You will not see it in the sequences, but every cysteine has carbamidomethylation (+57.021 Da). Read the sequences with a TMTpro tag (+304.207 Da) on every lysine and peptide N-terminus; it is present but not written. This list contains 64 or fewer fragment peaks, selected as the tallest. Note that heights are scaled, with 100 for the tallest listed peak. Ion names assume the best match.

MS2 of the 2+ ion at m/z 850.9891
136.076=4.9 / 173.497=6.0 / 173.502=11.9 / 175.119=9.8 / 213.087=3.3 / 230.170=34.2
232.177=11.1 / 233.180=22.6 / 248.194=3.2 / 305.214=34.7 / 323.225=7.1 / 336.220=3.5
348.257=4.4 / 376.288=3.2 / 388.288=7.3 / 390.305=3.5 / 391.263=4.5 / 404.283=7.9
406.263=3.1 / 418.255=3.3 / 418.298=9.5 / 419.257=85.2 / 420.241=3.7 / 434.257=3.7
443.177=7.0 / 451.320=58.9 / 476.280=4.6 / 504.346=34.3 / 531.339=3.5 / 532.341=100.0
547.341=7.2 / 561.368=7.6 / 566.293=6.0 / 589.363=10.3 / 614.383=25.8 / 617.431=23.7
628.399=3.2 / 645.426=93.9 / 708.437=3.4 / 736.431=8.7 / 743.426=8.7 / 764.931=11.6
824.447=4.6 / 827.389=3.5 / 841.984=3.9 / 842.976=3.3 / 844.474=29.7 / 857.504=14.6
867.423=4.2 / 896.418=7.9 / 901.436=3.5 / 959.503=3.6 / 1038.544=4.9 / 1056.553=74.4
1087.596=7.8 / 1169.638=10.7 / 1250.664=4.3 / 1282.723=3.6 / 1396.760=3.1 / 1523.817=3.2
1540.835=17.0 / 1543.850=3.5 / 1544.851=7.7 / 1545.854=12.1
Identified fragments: 136.08 immonium Y; 213.09 int PD; 305.21 tag ion; 391.26 a1; 419.26 b1; 443.18 int PDTE; 451.32 y1; 504.35 a2; 532.34 b2; 614.38 y2; 617.43 a3; 628.40 b3-NH3; 645.43 b3; 743.43 y3; 841.98 precursor-H2O^2+; 844.47 y4; 857.50 b5; 959.50 y5; 1038.54 y6-H2O; 1056.55 y6; 1087.60 b7; 1169.64 y7; 1250.66 b8; 1282.72 y8
Potential peptides:
1) NLLPDTEYK: 0.99
Mods: only the fixed ones
Chemical formula: C65[13C]14H127N13[15N]4O23
Bond coverage: 8 of 8
Species: Rattus norvegicus
Precursor neutral mass: 1699.964 Da
Order not fixed by the main ion series: none

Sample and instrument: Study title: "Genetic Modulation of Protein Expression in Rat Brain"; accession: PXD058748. organism=Rattus norvegicus. Sample conditions: material: whole brain. The proteins underwent trypsin digestion. Mass spectrometer Orbitrap Fusion, fragmentation HCD.